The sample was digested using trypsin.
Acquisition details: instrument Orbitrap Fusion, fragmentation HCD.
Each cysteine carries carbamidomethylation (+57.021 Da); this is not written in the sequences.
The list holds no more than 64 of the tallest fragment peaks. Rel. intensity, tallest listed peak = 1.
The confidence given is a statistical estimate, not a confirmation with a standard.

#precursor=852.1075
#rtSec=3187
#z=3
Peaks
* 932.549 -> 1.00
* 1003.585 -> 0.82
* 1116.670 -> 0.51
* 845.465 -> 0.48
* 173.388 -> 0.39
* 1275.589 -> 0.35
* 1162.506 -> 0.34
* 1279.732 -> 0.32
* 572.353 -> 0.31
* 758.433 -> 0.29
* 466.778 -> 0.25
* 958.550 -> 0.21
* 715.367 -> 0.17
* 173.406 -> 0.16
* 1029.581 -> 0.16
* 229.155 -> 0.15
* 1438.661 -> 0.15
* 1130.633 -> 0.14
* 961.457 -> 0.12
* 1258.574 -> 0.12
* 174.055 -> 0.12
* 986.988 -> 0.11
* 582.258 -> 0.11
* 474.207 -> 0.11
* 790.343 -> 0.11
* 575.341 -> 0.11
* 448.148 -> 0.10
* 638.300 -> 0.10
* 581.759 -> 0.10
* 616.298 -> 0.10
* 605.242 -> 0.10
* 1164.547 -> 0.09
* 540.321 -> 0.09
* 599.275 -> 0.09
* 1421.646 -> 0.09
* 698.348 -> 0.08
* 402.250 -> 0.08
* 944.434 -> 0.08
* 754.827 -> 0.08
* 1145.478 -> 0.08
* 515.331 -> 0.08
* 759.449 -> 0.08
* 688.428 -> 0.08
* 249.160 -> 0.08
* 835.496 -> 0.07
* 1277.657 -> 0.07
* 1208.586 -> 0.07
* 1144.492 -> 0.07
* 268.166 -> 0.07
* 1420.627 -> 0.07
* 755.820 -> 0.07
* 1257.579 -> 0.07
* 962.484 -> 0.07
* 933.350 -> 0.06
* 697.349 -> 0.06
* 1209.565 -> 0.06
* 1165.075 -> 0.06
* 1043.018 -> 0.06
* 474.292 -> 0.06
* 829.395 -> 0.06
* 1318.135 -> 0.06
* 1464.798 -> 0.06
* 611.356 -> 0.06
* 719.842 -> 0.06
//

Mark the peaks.
448.148 int(NDW(+31.99)) | 466.778 y8 2+ | 474.292 y4 | 575.341 y5 | 599.275 b6-NH3 | 616.298 b6 | 688.428 y6 | 697.349 b7-H2O | 715.367 b7 | 835.496 y7 | 932.549 y8 | 944.434 b9 | 1003.585 y9 | 1116.670 y10 | 1144.492 b10-H2O | 1145.478 b10-NH3 | 1162.506 b10 | 1257.579 b11-H2O | 1258.574 b11-NH3 | 1275.589 b11 | 1277.657 parent 2+ | 1279.732 y11 | 1438.661 b12

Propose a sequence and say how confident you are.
{"QITSDAVNDW(+31.99)LYIAPFITVIDK": "high, 90%"}

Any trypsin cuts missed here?
No missed cleavages.

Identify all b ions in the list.
b6, b7, b9, b10, b11 and b12.